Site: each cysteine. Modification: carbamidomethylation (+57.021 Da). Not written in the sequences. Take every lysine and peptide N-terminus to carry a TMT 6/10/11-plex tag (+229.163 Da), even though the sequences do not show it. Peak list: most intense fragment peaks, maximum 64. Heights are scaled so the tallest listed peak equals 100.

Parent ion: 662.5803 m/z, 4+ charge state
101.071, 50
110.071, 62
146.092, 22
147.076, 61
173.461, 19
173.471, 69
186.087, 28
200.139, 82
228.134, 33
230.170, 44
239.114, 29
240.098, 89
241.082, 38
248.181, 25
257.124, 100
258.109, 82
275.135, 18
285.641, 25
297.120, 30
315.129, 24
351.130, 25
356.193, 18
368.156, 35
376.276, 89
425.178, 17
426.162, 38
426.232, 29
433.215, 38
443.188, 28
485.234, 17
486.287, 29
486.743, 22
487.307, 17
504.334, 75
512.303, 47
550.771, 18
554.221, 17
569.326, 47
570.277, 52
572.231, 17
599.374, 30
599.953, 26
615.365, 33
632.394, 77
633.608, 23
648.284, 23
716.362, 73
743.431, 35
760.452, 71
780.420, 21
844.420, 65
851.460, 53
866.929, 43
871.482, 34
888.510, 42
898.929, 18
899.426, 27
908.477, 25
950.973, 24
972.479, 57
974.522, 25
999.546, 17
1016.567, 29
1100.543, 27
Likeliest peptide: QQLHDPNSRPGASAM[Oxidation]EIHGNSR
ID confidence: 0.60
Observed mass: 2646.292 Da
Fragment annotation: 101.07: Imm-Q, 110.07: Imm-H, 230.17: tag ion, 285.64: y5(2+), 426.23: b5(2+), 433.22: y4, 486.29: b2, 570.28: y5, 599.37: b3, 851.46: b5, 866.93: y17-CH4SO(2+), 898.93: y17(2+), 899.43: y17(2+)+i

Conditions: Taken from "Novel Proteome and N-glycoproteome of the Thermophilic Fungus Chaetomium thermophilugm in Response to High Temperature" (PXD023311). Sample organism: Thermochaetoides thermophila. Sample details: strain: CGMCC 3.17990; material: mycelium; medium: CCM medium; time: 3 days growth; temperature: 30, 50 and 55 °C mixed in one TMT set; fraction: 3. Protease for the digest: trypsin. MS instrument: Q Exactive Plus | fragmentation: HCD.